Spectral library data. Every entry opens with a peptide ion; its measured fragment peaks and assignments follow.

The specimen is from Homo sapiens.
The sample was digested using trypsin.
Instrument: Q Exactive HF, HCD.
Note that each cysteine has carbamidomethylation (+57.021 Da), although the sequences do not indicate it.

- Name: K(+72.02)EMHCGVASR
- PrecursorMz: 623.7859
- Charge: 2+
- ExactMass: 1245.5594
#m/z, intensité, attribution
214.422, 35, 
221.085, 51, 
225.043, 70, 
239.095, 91, 
241.111, 18, int MH-CO
269.107, 28, int MH
273.354, 12, 
277.135, 15, 
295.103, 54, 
299.061, 53, 
302.171, 43, a2
302.251, 24, 
330.165, 54, b2
333.188, 21, y3
369.122, 17, 
393.686, 43, y7++
423.242, 35, 
425.188, 18, 
459.207, 34, y8++
461.206, 24, b3
489.281, 28, y5
523.726, 14, y9++
592.823, 20, 
594.489, 17, 
601.332, 27, 
606.279, 22, 
608.667, 25, 
608.835, 37, 
609.007, 22, 
616.345, 26, 
649.307, 100, y6
721.595, 20, 
786.368, 69, y7
917.408, 56, y8
985.421, 14, b8
Confidence in the match: 90%

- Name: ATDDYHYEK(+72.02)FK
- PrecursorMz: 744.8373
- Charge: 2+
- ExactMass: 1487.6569
#m/z, intensité, attribution
214.585, 20, 
270.108, 11, b3-H2O
273.131, 9, 
288.118, 16, b3
294.181, 56, y2
301.064, 9, 
301.130, 13, int YH
314.095, 11, int TDD-H2O
332.107, 23, int TDD
385.773, 10, 
403.145, 25, b4
416.166, 9, 
462.236, 32, y6++
472.756, 29, 
473.256, 51, 
493.226, 18, int YEK(+72.02)
494.297, 30, y3
529.305, 12, 
543.765, 27, y7++
565.299, 11, 
584.523, 20, 
594.088, 9, 
601.279, 16, y8++
623.337, 30, y4
630.281, 20, 
658.796, 18, y9++
675.271, 28, a6
703.271, 15, b6
709.820, 22, 
749.363, 14, 
786.406, 100, y5
866.320, 12, b7
880.512, 13, 
923.461, 58, y6
945.509, 15, 
995.375, 18, b8
1065.593, 13, 
1086.523, 14, y7
1195.503, 13, b9
1316.578, 20, y9
Confidence in the match: 90%